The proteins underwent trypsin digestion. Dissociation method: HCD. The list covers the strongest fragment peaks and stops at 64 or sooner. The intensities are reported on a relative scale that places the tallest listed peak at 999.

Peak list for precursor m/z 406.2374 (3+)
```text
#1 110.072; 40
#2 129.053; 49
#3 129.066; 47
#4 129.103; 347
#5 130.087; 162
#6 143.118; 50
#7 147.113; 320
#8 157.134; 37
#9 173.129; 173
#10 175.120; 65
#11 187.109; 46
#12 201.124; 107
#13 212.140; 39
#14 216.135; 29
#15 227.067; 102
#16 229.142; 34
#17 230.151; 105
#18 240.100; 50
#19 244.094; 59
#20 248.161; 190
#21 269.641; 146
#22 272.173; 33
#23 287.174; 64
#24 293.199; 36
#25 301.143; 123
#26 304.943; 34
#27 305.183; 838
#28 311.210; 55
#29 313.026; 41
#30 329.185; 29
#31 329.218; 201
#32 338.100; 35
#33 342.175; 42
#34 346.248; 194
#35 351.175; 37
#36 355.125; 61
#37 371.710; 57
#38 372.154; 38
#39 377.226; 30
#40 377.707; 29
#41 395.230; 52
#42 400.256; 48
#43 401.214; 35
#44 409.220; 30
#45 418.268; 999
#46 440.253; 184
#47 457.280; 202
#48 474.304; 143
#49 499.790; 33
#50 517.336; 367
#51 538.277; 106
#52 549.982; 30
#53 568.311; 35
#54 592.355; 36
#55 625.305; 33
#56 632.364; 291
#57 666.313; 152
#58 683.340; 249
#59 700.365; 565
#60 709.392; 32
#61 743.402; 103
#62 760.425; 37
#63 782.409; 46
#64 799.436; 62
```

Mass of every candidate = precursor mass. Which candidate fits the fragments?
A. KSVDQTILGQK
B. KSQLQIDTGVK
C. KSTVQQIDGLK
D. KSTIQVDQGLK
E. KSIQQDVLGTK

Candidate E.

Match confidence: almost certain
Assignments: y1-H2O at 129.10; y1-NH3 at 130.09; y1 at 147.11; y4-NH3^2 at 201.12; b2 at 216.14; b4^2 at 229.14; y2-H2O at 230.15; QD internal at 244.09; y2 at 248.16; y3-H2O at 287.17; y3 at 305.18; b3-H2O at 311.21; SIQ internal at 329.19; b3 at 329.22; b6-NH3^2 at 342.18; y7-H2O^2 at 371.71; QQD internal at 372.15; y4-H2O at 400.26; y4 at 418.27; b4-NH3 at 440.25; b4 at 457.28; y5 at 517.34; b5-NH3 at 568.31; y6 at 632.36; b6-NH3 at 683.34; b6 at 700.37; y7-NH3 at 743.40; y7 at 760.43; b7-NH3 at 782.41; b7 at 799.44